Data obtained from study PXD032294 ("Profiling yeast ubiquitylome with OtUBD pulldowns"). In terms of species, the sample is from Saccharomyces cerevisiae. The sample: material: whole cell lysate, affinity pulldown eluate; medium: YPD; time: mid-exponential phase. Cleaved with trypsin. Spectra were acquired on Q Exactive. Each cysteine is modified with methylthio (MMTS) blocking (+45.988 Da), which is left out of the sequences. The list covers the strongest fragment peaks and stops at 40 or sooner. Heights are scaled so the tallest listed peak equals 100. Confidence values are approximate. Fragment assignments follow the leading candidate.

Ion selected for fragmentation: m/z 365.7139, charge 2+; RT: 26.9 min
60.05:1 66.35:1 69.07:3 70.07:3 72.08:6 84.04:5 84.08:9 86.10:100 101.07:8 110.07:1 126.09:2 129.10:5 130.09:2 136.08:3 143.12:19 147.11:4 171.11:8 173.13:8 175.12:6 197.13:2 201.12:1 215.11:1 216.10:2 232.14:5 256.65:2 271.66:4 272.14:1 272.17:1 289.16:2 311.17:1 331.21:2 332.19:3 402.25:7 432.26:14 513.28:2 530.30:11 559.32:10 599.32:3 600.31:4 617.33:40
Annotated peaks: y1 (175.12); y2 (232.14); y3 (331.21); y4 (432.26); y6 (617.33); b2 (171.11); y2-NH3 (215.11); y5-H2O 2+ (271.66); y6-H2O (599.32); y6-NH3 (600.31); a2 (143.12); internal-TV-CO (173.13); internal-TV (201.12); immonium V (72.08); immonium Q-NH3 (84.04); immonium L/I (86.10); immonium Q (101.07)
Proposed sequence: LGQTVGR (99%)
Formula: C30H55N11O10
Precursor mass error: -0.1 ppm
Share of listed intensity explained: 75%
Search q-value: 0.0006
Species: Saccharomyces cerevisiae